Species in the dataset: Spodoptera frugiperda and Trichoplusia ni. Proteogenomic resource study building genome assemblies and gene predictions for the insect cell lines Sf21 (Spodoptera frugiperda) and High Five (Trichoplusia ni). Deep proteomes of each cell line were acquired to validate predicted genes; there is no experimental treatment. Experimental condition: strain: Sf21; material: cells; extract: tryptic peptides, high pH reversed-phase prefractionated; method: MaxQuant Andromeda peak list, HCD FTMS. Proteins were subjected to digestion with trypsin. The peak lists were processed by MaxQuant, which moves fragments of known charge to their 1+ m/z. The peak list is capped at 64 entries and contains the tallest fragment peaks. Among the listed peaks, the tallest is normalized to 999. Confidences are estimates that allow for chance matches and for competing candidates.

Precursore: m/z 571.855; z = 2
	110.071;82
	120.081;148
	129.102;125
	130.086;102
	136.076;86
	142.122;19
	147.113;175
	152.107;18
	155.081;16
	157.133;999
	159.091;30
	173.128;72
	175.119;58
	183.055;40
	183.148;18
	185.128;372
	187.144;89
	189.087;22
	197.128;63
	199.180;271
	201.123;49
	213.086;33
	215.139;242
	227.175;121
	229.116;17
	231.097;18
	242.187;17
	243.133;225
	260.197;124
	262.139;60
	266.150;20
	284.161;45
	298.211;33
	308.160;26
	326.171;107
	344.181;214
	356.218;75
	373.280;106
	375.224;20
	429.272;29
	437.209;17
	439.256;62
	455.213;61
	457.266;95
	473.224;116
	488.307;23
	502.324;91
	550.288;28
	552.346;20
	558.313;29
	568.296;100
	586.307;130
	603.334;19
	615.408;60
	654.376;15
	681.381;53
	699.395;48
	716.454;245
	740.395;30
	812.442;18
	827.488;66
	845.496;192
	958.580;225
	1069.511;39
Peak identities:
- 147.113: y1
- 260.197: y2
- 373.280: y3
- 502.324: y4
- 615.408: y5
- 716.454: y6
- 845.496: y7
- 958.580: y8
- 185.128: b2
- 298.211: b3
- 129.102: y1-H2O
- 130.086: y1-NH3
- 242.187: y2-H2O
- 827.488: y7-H2O
- 157.133: a2
- 187.144: TL-CO internal
- 197.128: TL-H2O internal
- 199.180: IL-CO internal
- 213.086: ET-H2O internal
- 215.139: TL internal
- 227.175: IL internal
- 231.097: ET internal
- 243.133: LE internal
- 326.171: LET-H2O internal
- 344.181: LET internal
- 356.218: ILE internal
- 457.266: ILET internal
- 473.224: ETLE internal
Possible sequences:
  AILETLEILK 99%
Formula: C53H95N11O16 | Theoretical neutral mass: 1141.6958 Da | Backbone bonds with an ion: 8 of 9 | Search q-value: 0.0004 | Species: Spodoptera frugiperda | Neutral mass: 1141.695 Da | Order not fixed by the main ion series: A1-I2